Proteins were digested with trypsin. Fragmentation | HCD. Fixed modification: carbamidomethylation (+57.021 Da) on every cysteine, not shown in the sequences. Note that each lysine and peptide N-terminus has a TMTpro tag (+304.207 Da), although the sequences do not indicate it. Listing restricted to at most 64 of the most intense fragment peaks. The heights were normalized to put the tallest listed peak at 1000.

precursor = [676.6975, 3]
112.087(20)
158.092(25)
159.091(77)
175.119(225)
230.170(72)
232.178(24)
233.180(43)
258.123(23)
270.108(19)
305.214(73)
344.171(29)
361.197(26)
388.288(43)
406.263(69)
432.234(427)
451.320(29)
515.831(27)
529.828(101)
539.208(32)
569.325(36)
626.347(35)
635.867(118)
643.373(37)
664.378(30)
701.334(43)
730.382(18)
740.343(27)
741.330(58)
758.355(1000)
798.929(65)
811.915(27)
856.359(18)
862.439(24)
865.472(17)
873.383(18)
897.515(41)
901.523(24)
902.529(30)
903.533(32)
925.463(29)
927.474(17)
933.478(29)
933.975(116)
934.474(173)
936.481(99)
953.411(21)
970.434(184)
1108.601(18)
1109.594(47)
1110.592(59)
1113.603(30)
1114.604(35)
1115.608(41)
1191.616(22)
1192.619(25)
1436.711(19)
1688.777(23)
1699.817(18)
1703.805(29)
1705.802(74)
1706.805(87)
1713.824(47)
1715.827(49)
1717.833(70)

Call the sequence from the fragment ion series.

The precursor ion at m/z 676.6975 carries charge 3+, so its neutral mass is 2027.071 Da.

y series, C-terminal end first, starting from the mass of water plus a proton (19.018):
y1 175.119: +156.101 = R
y2 361.197: +186.078 = W
y3 432.234: +71.037 = A
y? 701.334: +269.100 = a gap, left open
y? 758.355: +57.021 = G
y? 873.383: +115.028 = D
y? 970.434: +97.051 = P
Going from the last y ion to the whole peptide (MH+): 1057.64 = a gap, left open

The b series is read from the N-terminus and starts from a proton (1.007):
b1 406.263: +405.256 = T with the terminal +304.21
b2 569.325: +163.062 = Y
b3 626.347: +57.022 = G

Given the precursor mass, the b ion at 626.347 and the y ion at 970.434 break bonds that are 432.30 apart: K(+304.21)

These steps get as far as TYGKPDG<gap 269.100>AWR, leaving the gaps open.

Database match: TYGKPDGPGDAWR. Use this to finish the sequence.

PGD accounts for the 269.100 gap (calc. 269.101).
The peptide's calculated mass is 2027.072 Da.

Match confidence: 99%
Annotated peaks: 112.087 [immonium R-NH3], 158.092 [y1-NH3+], 159.091 [immonium W], 175.119 [y1+], 258.123 [int(AW)], 270.108 [int(PDG)], 305.214 [whole tag], 344.171 [y2-NH3+], 361.197 [y2+], 406.263 [b1+], 432.234 [y3+], 529.828 [b4++], 539.208 [int(PDGPGD)], 569.325 [b2+], 626.347 [b3+], 635.867 [b6++], 664.378 [b7++], 701.334 [y6+], 730.382 [y11++], 740.343 [y7-H2O+], 741.330 [y7-NH3+], 758.355 [y7+], 798.929 [b10++], 811.915 [y12++], 856.359 [y8-NH3+], 873.383 [y8+], 953.411 [y9-NH3+], 970.434 [y9+]